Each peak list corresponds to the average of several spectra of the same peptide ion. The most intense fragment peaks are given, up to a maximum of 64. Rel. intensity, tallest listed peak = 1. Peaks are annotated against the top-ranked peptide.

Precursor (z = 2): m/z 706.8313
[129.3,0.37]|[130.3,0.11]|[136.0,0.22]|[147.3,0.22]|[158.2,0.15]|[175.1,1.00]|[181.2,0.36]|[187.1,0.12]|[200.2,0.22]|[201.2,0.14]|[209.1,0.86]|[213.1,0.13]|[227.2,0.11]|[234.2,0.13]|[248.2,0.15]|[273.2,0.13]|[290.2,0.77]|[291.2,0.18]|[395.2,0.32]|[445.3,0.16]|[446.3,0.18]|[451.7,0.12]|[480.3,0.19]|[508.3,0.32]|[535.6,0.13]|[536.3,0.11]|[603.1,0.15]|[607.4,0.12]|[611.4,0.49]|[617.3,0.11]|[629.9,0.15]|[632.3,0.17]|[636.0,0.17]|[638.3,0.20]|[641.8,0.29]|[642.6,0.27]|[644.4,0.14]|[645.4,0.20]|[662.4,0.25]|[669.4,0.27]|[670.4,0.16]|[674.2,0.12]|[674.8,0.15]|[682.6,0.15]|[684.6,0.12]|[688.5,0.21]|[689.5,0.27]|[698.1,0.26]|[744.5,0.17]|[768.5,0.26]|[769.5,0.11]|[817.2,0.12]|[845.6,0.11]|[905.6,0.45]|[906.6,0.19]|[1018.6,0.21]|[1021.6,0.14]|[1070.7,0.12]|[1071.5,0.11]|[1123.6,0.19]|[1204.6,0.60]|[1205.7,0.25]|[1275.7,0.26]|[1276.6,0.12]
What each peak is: 175.1: y1 +R | 290.2: y2 +D | 669.4: y5 +TYD | 768.5: y6 +V | 905.6: y7 +H | 1018.6: y8 +I | 1204.6: y10 +GE | 603.1: y10(2+) | 1275.7: y11 +A | 209.1: b2 +HA | 395.2: b4 +GE | 508.3: b5 +I | 645.4: b6 +H | 744.5: b7 +V | 845.6: b8 +T | 1123.6: b10 +YD | 158.2: y1-17 | 273.2: y2-17 | 248.2: b3-18 | 181.2: a2 | 480.3: a5 | 617.3: a6 | 698.1: precursor-18(2+) | 136.0: imm(Y) | 769.5: y6 isotope | 906.6: y7 isotope | 1205.7: y10 isotope | 1276.6: y11 isotope
Match: HAGEIHVTYDDR - 99%
Modified residues: none; Intensity explained: 57%; Cleavages seen: 9 of 11; Stretches of unproven order: G3-E4, Y9-D10

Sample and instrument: Sample species: Zea mays. The technique used to fragment the peptides was HCD. MS2 resolution: low (0.5 m/z tolerance).